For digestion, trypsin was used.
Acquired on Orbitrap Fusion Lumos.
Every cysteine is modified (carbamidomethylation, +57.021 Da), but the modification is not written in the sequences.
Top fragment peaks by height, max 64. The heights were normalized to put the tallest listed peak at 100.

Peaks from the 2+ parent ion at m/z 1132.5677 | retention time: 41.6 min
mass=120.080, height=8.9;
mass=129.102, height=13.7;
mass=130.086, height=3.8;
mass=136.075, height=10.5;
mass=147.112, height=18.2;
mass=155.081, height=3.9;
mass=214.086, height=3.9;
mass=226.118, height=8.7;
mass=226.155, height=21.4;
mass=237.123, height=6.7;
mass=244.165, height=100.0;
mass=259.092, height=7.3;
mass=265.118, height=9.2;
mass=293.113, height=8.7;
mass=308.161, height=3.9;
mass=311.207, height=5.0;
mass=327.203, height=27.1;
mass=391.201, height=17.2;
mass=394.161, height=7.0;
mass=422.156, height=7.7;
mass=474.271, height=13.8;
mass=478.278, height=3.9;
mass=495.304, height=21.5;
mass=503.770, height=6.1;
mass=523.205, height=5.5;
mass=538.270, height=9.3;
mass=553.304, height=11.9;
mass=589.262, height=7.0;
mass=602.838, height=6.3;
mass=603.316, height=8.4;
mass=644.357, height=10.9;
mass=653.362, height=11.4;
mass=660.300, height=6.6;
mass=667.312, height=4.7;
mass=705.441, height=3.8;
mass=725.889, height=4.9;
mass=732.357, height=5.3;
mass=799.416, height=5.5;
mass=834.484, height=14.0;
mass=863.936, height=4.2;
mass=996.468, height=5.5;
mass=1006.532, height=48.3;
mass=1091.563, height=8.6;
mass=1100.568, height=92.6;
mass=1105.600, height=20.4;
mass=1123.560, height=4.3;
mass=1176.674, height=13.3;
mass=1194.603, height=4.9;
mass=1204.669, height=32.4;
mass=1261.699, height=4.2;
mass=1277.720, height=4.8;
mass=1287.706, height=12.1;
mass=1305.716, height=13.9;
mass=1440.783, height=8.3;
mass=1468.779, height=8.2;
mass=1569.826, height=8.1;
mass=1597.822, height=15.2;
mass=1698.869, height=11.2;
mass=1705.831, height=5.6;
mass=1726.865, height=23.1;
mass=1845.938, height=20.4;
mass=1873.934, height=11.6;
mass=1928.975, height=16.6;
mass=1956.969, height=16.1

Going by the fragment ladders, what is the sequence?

The neutral mass is 2263.121 Da for the 2+ precursor at m/z 1132.5677.

y ladder from the C-terminus, baseline water + proton = 19.018:
y1 147.112: +128.094 = K
y2 244.165: +97.053 = P
y3 391.201: +147.036 = M(+15.99)
y4 538.270: +147.069 = F
y5 667.312: +129.042 = E
From the last y ion up to MH+: 1596.82 = residues not identified by this step

The b ladder begins at 1.007 (a proton) and is read from the N-terminus:
b2 155.081: +154.074 = possibly G + P (order not shown)
b3 226.118: +71.037 = A
b5 495.304: +269.186 = possibly L/I + R (order not shown)
b7 705.441: +210.137 = possibly L/I + P (order not shown)
b8 834.484: +129.043 = E
b10 1006.532: +172.048 = possibly D + G (order not shown)
b11 1105.600: +99.068 = V
b12 1204.669: +99.069 = V
b13 1305.716: +101.047 = T
b14 1468.779: +163.063 = Y
b15 1597.822: +129.043 = E
b16 1726.865: +129.043 = E
b17 1873.934: +147.069 = F
Going from the last b ion to the whole peptide (MH+ minus water): 372.18 = residues not identified by this step

Combined: [gap 154.074]A[gap 269.186][gap 210.137]E[gap 172.048]VVTYEEFM[Oxidation]PK. These steps give only the mass of each gap.

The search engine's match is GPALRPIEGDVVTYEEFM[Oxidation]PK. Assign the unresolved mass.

GP weighs 154.074, for the gap of 154.074.
LR weighs 269.185, for the gap of 269.186.
PI weighs 210.137, for the gap of 210.137.
GD weighs 172.048, for the gap of 172.048.
The whole peptide comes to 2263.119 Da, against 2263.121 measured.

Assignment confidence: 0.99
Labelled peaks:
  120.080 imm. F
  129.102 y1-H2O
  130.086 y1-NH3
  136.075 imm. Y
  147.112 y1
  155.081 b2
  226.118 b3
  226.155 y2-H2O
  237.123 internal TY-CO
  244.165 y2
  259.092 internal EE
  265.118 internal TY
  293.113 internal YE
  327.203 y3-CH4SO
  391.201 y3
  394.161 internal TYE
  422.156 internal YEE
  474.271 y4-CH4SO
  478.278 b5-NH3
  495.304 b5
  503.770 b10++
  523.205 internal TYEE
  538.270 y4
  553.304 b11++
  602.838 b12++
  603.316 y5-CH4SO
  644.357 b13-H2O++
  653.362 b13++
  667.312 y5
  705.441 b7
  725.889 b14-H2O++
  732.357 y6-CH4SO
  799.416 b15++
  834.484 b8
  863.936 b16++
  996.468 y8-CH4SO
  1006.532 b10
  1100.568 precursor-CH4SO++
  1105.600 b11
  1123.560 precursor-H2O++
  1176.674 a12
  1194.603 y10-CH4SO
  1204.669 b12
  1277.720 a13
  1287.706 b13-H2O
  1305.716 b13
  1440.783 a14
  1468.779 b14
  1569.826 a15
  1597.822 b15
  1698.869 a16
  1705.831 y15-CH4SO
  1726.865 b16
  1845.938 a17
  1873.934 b17
  1956.969 b18-CH4SO